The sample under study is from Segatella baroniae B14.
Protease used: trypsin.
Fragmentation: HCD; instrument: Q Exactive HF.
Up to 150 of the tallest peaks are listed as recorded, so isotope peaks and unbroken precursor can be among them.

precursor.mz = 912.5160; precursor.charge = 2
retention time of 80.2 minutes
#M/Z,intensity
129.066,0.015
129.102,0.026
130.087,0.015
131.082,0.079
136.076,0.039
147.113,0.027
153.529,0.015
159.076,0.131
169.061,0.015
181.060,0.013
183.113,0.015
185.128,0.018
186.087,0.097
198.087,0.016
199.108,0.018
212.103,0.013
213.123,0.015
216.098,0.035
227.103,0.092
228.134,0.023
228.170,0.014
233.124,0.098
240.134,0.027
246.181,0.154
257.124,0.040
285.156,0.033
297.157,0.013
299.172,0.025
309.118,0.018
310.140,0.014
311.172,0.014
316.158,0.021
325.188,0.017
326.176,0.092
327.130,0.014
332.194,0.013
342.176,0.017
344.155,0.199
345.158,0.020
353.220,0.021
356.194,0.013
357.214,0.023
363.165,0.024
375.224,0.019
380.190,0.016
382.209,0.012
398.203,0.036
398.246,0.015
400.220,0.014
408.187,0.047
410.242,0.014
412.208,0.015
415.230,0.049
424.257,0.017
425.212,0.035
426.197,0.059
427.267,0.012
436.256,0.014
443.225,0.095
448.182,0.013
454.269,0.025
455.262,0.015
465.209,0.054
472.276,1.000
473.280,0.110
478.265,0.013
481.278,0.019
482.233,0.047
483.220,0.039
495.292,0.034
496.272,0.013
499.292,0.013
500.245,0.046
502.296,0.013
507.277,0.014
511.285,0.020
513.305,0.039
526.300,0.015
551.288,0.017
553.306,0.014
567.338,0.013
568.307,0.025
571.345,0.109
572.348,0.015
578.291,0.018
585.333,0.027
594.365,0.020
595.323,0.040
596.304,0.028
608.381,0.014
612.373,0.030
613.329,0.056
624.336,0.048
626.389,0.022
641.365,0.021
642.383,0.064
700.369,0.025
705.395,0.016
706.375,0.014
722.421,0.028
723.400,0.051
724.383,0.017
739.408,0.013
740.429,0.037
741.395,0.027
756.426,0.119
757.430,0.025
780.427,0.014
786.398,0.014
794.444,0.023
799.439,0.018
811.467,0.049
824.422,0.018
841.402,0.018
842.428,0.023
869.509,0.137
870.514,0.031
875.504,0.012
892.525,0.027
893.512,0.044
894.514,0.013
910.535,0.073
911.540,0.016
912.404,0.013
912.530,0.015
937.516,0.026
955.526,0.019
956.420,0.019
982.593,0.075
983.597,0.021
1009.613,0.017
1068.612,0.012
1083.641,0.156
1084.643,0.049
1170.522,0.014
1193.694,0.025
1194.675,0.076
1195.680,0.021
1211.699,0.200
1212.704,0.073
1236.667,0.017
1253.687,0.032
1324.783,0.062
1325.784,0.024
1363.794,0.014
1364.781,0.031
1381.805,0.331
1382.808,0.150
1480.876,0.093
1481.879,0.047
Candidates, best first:
1) SAGQVGIQTLLNAVPEVK (99%)
Error: +1.2 ppm | Bonds covered: 16 of 17 | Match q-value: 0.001 | Species: Segatella baroniae
Fragment annotation: 129.066 = int(AG) | 129.102 = y1-H2O | 130.087 = y1-NH3 | 131.082 = a2 | 147.113 = y1 | 159.076 = b2 | 186.087 = int(GQ) | 198.087 = b3-H2O | 199.108 = int(PE-CO) | 216.098 = b3 | 227.103 = int(PE) | 228.134 = int(QV) | 228.170 = y2-H2O | 246.181 = y2 | 257.124 = int(AGQ) | 285.156 = int(GQV) | 299.172 = int(GIQ) | 327.130 = b4-NH3 | 342.176 = int(GQVG) | 344.155 = b4 | 345.158 = b4 isotope | 356.194 = int(AGQV) | 357.214 = y3-H2O | 375.224 = y3 | 382.209 = int(NAVP) | 400.220 = int(GIQT) | 415.230 = a5 | 425.212 = b5-H2O | 426.197 = b5-NH3 | 443.225 = b5 | 454.269 = y4-H2O | 472.276 = y4 | 473.280 = y4 isotope | 482.233 = b6-H2O | 483.220 = b6-NH3 | 500.245 = b6 | 571.345 = y5 | 572.348 = y5 isotope | 585.333 = a7 | 595.323 = b7-H2O | 596.304 = b7-NH3 | 613.329 = b7 | 642.383 = y6 | 741.395 = b8 | 756.426 = y7 | 757.430 = y7 isotope | 824.422 = b9-H2O | 869.509 = y8 | 870.514 = y8 isotope | 937.516 = b10-H2O | 955.526 = b10 | 982.593 = y9 | 983.597 = y9 isotope | 1068.612 = b11 | 1083.641 = y10 | 1084.643 = y10 isotope | 1193.694 = y11-H2O | 1194.675 = y11-NH3 | 1195.680 = y11-NH3 isotope | 1211.699 = y11 | 1212.704 = y11 isotope | 1236.667 = b13-NH3 | 1253.687 = b13 | 1324.783 = y12 | 1325.784 = y12 isotope | 1363.794 = y13-H2O | 1364.781 = y13-NH3 | 1381.805 = y13 | 1382.808 = y13 isotope | 1480.876 = y14 | 1481.879 = y14 isotope